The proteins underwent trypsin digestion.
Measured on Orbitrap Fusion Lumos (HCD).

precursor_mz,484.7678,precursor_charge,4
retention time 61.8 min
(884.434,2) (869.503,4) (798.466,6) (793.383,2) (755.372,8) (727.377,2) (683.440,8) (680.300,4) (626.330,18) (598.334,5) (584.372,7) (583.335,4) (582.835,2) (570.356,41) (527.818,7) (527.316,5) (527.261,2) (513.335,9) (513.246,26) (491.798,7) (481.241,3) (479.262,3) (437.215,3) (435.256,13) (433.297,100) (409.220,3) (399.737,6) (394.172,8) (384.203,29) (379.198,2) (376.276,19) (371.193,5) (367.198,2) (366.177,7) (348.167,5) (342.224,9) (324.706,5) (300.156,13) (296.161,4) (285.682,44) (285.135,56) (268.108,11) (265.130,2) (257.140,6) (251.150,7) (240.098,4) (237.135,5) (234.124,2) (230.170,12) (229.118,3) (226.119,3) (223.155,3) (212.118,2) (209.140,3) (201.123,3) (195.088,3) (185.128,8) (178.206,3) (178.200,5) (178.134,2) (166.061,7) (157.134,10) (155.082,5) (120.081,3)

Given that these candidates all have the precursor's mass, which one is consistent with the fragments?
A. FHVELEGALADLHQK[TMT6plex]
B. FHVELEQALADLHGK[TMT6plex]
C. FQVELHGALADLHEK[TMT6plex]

FHVELEQALADLHGK[TMT6plex], labeled B.

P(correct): 0.99
Peaks accounted for: 120.081 (imm. F), 157.134 (int AL-CO), 185.128 (int AL), 195.088 (int HG), 201.123 (int VE-CO), 209.140 (int HV-CO), 223.155 (int LH-CO), 229.118 (int VE), 230.170 (intact tag), 237.135 (int HV), 251.150 (int LH), 257.140 (a2), 285.135 (b2), 285.682 (y3++), 300.156 (int LAD), 342.224 (y4++), 348.167 (int HVE-H2O), 366.177 (int HVE), 371.193 (int LEQ), 376.276 (y1), 384.203 (b3), 399.737 (y5++), 433.297 (y2), 435.256 (y6++), 437.215 (int ADLH), 479.262 (int HVEL), 491.798 (y7++), 513.246 (b4), 527.316 (y8++), 570.356 (y3), 582.835 (y9-NH3++), 598.334 (a5), 626.330 (b5), 683.440 (y4), 727.377 (a6), 755.372 (b6), 798.466 (y5), 869.503 (y6)